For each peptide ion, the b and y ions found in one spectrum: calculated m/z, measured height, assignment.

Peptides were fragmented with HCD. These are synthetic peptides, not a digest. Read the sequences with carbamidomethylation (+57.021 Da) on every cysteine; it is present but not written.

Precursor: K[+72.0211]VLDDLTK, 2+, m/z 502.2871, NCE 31
147.113 (43) = y1;
248.160 (31) = y2;
300.192 (24) = b2;
361.245 (8) = y3;
378.711 (1) = b6^2+;
402.229 (3) = y7^2+;
413.276 (4) = b3;
429.234 (8) = b7^2+;
476.271 (15) = y4;
528.303 (6) = b4;
591.298 (13) = y5;
643.330 (9) = b5;
704.383 (100) = y6;
756.414 (2) = b6;
803.451 (26) = y7;
857.461 (1) = b7

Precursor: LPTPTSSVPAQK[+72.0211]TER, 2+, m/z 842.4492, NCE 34
175.119 (18) = y1;
211.144 (17) = b2;
304.162 (2) = y2;
312.192 (13) = b3;
451.241 (3) = y7^2+;
597.324 (2) = b6;
605.325 (3) = y4;
686.857 (8) = y12^2+;
733.384 (3) = y5;
737.381 (3) = y13^2+;
783.425 (3) = b8;
804.421 (3) = y6;
901.474 (100) = y7;
1000.542 (9) = y8;
1087.574 (14) = y9;
1174.606 (22) = y10;
1275.654 (10) = y11;
1372.707 (44) = y12;
1473.754 (14) = y13

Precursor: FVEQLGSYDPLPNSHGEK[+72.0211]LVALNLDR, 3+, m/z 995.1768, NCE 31
175.119 (56) = y1;
247.144 (53) = b2;
290.146 (4) = y2;
351.201 (1) = y6^2+;
376.187 (16) = b3;
403.230 (7) = y3;
504.245 (29) = b4;
517.273 (16) = y4;
617.329 (3) = b5;
630.357 (4) = y5;
701.394 (34) = y6;
718.896 (4) = y12^2+;
761.383 (2) = b7;
800.462 (12) = y7;
867.960 (100) = y15^2+;
913.547 (6) = y8;
924.502 (8) = y16^2+;
973.029 (82) = y17^2+;
1030.542 (12) = y18^2+;
1092.534 (2) = b19^2+;
1112.074 (3) = y19^2+;
1113.663 (6) = y9;
1136.526 (2) = b10;
1155.590 (7) = y20^2+;
1184.101 (36) = y21^2+;
1240.643 (16) = y22^2+;
1242.705 (2) = y10;
1299.727 (5) = y11;
1304.672 (3) = y23^2+;
1369.193 (7) = y24^2+;
1436.786 (10) = y12;
1523.818 (2) = y13;
1637.861 (5) = y14;
1734.913 (7) = y15;
1945.050 (1) = y17

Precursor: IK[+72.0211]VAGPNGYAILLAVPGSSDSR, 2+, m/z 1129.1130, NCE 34
175.119 (20) = y1;
262.151 (51) = y2;
314.207 (47) = b2;
413.276 (8) = b3;
484.313 (3) = b4;
705.316 (100) = y7;
804.385 (17) = y8;
875.422 (28) = y9;
988.506 (13) = y10;
1101.590 (26) = y11;
1214.674 (11) = y12;
1285.711 (11) = y13;
1505.796 (7) = y15;
1716.891 (9) = y17;
1773.913 (9) = y18;
1844.950 (10) = y19;
1944.019 (4) = y20

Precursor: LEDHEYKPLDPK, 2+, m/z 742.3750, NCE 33
147.113 (13) = y1;
243.134 (2) = b2;
244.166 (100) = y2;
358.161 (1) = b3;
359.193 (2) = y3;
472.277 (1) = y4;
495.220 (8) = b4;
495.269 (1) = y8^2+;
506.740 (1) = b8^2+;
563.282 (2) = b9^2+;
563.798 (4) = y9^2+;
569.329 (11) = y5;
620.796 (2) = b10^2+;
621.312 (4) = y10^2+;
624.262 (25) = b5;
669.322 (1) = b11^2+;
685.833 (2) = y11^2+;
697.424 (3) = y6;
787.326 (21) = b6;
860.488 (5) = y7;
915.421 (12) = b7;
989.530 (5) = y8;
1012.473 (1) = b8;
1125.557 (4) = b9;
1126.589 (3) = y9;
1240.584 (35) = b10

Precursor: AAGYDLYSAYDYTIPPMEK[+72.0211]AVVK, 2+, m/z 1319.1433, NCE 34
143.081 (2) = b2;
147.113 (3) = y1;
200.103 (3) = b3;
246.181 (2) = y2;
345.250 (3) = y3;
363.166 (2) = b4;
416.287 (5) = y4;
478.193 (8) = b5;
591.277 (6) = b6;
616.403 (8) = y5;
745.445 (5) = y6;
754.341 (1) = b7;
841.373 (2) = b8;
876.486 (2) = y7;
973.539 (10) = y8;
1070.591 (100) = y9;
1183.676 (4) = y10;
1284.723 (2) = y11;
1447.786 (2) = y12

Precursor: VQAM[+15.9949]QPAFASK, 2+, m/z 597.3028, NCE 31
147.113 (100) = y1;
228.134 (45) = b2;
234.145 (15) = y2;
262.147 (1) = y5^2+;
299.171 (12) = b3;
305.182 (12) = y3;
310.674 (2) = y6^2+;
446.207 (5) = b4;
448.221 (1) = y8^2+;
452.250 (6) = y4;
523.287 (2) = y5;
547.769 (3) = y10^2+;
620.340 (24) = y6;
742.355 (2) = b7;
748.399 (4) = y7;
895.434 (12) = y8;
966.471 (25) = y9

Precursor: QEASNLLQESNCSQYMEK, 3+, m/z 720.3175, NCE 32
147.113 (34) = y1;
258.108 (36) = b2;
276.155 (45) = y2;
329.146 (5) = b3;
393.179 (1) = y6^2+;
407.196 (29) = y3;
416.178 (4) = b4;
473.194 (6) = y7^2+;
530.215 (44) = y8^2+;
530.221 (44) = b5;
570.259 (71) = y4;
638.253 (2) = y10^2+;
643.305 (100) = b6;
698.318 (17) = y5;
756.389 (17) = b7;
785.350 (44) = y6;
884.447 (11) = b8;
945.380 (23) = y7;
1013.490 (5) = b9;
1059.423 (26) = y8;
1146.455 (30) = y9;
1214.565 (4) = b11;
1275.498 (35) = y10;
1403.557 (5) = y11

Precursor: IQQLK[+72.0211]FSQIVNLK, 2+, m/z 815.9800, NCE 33
147.113 (23) = y1;
242.150 (90) = b2;
260.197 (11) = y2;
370.208 (74) = b3;
374.240 (46) = y3;
473.308 (40) = y4;
483.293 (10) = b4;
586.392 (20) = y5;
631.379 (3) = y10^2+;
683.409 (7) = b5;
714.451 (8) = y6;
801.483 (55) = y7;
830.477 (4) = b6;
917.509 (3) = b7;
948.551 (100) = y8;
1148.667 (75) = y9;
1261.751 (43) = y10;
1389.810 (34) = y11

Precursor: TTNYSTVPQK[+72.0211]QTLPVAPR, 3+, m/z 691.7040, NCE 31
172.108 (1) = y3^2+;
175.119 (18) = y1;
203.103 (11) = b2;
270.169 (16) = y5^2+;
272.172 (20) = y2;
317.146 (12) = b3;
343.209 (11) = y3;
441.264 (2) = y8^2+;
442.277 (8) = y4;
480.209 (7) = b4;
539.330 (100) = y5;
541.322 (9) = y9^2+;
567.241 (1) = b5;
596.796 (1) = b10^2+;
652.414 (11) = y6;
653.878 (25) = y11^2+;
668.289 (2) = b6;
703.412 (3) = y12^2+;
753.462 (29) = y7;
767.357 (5) = b7;
865.952 (1) = b15^2+;
881.520 (29) = y8;
992.468 (1) = b9;
1081.636 (11) = y9;
1192.584 (1) = b10;
1209.695 (1) = y10;
1306.748 (5) = y11

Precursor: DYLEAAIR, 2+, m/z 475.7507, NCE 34
175.119 (34) = y1;
279.098 (40) = b2;
288.203 (5) = y2;
359.240 (12) = y3;
392.182 (3) = b3;
418.237 (1) = y7^2+;
430.277 (64) = y4;
559.320 (100) = y5;
672.404 (100) = y6

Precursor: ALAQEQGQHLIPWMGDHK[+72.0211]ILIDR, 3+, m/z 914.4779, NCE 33
175.119 (100) = y1;
185.128 (70) = b2;
256.166 (23) = b3;
290.146 (18) = y2;
384.224 (11) = b4;
403.230 (15) = y3;
482.236 (14) = b9^2+;
483.790 (14) = y7^2+;
513.267 (10) = b5;
516.314 (29) = y4;
569.814 (10) = y9^2+;
629.398 (27) = y5;
635.335 (14) = y10^2+;
776.901 (75) = y12^2+;
829.514 (30) = y6;
833.443 (26) = y13^2+;
963.464 (21) = b9;
966.573 (45) = y7;
1076.548 (30) = b10;
1138.621 (51) = y9;
1189.632 (48) = b11;
1269.662 (26) = y10;
1455.741 (9) = y11;
1552.794 (84) = y12;
1665.878 (12) = y13

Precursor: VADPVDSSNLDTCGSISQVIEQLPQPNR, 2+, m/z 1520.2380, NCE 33
175.119 (15) = y1;
383.193 (8) = b4;
386.215 (30) = y3;
482.261 (9) = b5;
611.326 (100) = y5;
724.410 (22) = y6;
852.469 (17) = y7;
981.511 (29) = y8;
1094.595 (29) = y9;
1193.664 (9) = y10;
1321.722 (7) = y11;
1408.754 (25) = y12;
1665.892 (8) = y15

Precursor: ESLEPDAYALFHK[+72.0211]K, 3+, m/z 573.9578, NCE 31
147.113 (37) = y1;
217.082 (11) = b2;
242.648 (2) = y3^2+;
330.166 (8) = b3;
347.229 (21) = y2;
408.242 (5) = y6^2+;
484.288 (29) = y3;
489.774 (7) = y7^2+;
525.293 (8) = y8^2+;
582.806 (12) = y9^2+;
631.332 (100) = y10^2+;
671.288 (2) = b6;
744.440 (23) = y5;
815.477 (36) = y6;
976.426 (3) = b9;
978.541 (14) = y7;
1049.578 (14) = y8;
1089.510 (1) = b10;
1164.605 (16) = y9;
1261.658 (5) = y10